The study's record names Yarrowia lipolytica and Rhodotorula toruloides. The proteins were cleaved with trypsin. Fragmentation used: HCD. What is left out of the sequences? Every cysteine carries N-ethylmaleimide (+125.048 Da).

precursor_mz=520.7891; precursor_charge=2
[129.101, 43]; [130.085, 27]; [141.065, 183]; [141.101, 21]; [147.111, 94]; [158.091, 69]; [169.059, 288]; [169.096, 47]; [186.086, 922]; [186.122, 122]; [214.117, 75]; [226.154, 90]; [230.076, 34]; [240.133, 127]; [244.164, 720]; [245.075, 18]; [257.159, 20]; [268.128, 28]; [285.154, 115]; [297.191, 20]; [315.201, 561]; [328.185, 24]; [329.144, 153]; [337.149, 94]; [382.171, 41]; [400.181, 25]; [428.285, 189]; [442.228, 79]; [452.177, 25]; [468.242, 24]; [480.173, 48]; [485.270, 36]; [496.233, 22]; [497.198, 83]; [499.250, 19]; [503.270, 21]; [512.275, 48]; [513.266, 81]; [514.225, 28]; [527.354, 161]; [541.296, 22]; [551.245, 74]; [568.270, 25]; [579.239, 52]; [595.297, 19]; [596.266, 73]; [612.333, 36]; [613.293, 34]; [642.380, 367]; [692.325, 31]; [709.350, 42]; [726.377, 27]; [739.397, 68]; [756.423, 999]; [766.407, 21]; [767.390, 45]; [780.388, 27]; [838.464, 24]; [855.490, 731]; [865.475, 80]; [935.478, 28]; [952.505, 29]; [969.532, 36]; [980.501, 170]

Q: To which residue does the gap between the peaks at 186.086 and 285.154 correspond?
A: Measured gap 99.068 versus residue mass 99.068: a match to valine (V).

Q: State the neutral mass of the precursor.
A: Result 1039.564 Da; calc: (m/z − 1.00728) × 2.

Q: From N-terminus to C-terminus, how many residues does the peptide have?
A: Length: 10 residues.

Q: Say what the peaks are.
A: y1 +K 147.111 | y2 +P 244.164 | y3 +A 315.201 | y4 +I 428.285 | y5 +V 527.354 | y6 +D 642.380 | y7 +N 756.423 | y8 +V 855.490 | y9 +N 969.532 | y9^2 485.270 | b2 +AN 186.086 | b3 +V 285.154 | b5 +ND 514.225 | b6 +V 613.293 | b7 +I 726.377 | y1-18 129.101 | y1-17 130.085 | y2-18 226.154 | y3-18 297.191 | y7-17 739.397 | y8-17 838.464 | y9-17 952.505 | b2-17 169.059 | b3-17 268.128 | b4-17 382.171 | b5-17 497.198 | b6-17 596.266 | b7-17 709.350 | b8-17 780.388 | a2 158.091 | a3 257.159 | precursor-17^2 512.275 | internal-AP-28 141.101 | internal-AP 169.096 | internal-NV-28 186.122 | internal-NV 214.117 | internal-ND 230.076 | internal-DVI 328.185 | internal-VND 329.144 | internal-NDVI 442.228

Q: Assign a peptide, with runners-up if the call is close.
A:
* ANVNDVIAPK (99%)

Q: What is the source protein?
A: phosphopyruvate hydratase (AAT19DRAFT_9037, A0A2T0AIZ8, Rhodotorula toruloides), residues 94 to 103 (other genes whose proteins hold it: 3).